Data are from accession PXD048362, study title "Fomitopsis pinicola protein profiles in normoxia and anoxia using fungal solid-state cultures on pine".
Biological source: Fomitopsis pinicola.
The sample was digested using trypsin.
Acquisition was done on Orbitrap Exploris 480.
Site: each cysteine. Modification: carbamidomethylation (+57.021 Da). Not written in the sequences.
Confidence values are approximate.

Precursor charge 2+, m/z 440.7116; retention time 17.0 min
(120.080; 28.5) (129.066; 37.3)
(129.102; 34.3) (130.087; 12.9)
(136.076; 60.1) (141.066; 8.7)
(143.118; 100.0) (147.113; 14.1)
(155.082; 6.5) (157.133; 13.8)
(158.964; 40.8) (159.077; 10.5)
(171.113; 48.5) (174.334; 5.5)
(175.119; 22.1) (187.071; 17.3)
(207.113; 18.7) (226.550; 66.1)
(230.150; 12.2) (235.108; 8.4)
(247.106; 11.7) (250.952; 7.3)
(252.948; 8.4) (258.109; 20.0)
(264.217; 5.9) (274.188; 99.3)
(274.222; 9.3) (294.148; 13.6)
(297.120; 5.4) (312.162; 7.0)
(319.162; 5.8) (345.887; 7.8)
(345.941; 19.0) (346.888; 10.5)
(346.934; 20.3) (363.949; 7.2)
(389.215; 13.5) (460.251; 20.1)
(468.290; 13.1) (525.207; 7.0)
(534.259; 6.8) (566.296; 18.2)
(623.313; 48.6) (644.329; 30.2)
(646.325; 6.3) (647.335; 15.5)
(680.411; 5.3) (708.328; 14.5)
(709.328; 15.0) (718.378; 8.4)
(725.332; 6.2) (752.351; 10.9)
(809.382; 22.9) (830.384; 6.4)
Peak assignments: y1 at 175.119 | y2 at 274.188 | y3 at 389.215 | y4 at 460.251 | y5 at 623.313 | y5²⁺ at 312.162 | y6 at 752.351 | y7 at 809.382 | b2 at 129.066 | b3 at 258.109 | imm(Y) at 136.076
Possible sequences:
  AGEYADVR (0.99)
Elemental formula: C37H57N11O14; Explained intensity: 33%; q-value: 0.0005; From protein: Uncharacterized protein (FOMPIDRAFT_1047647, S8EH59); Position in protein: 574-581; Stretches of unproven order: none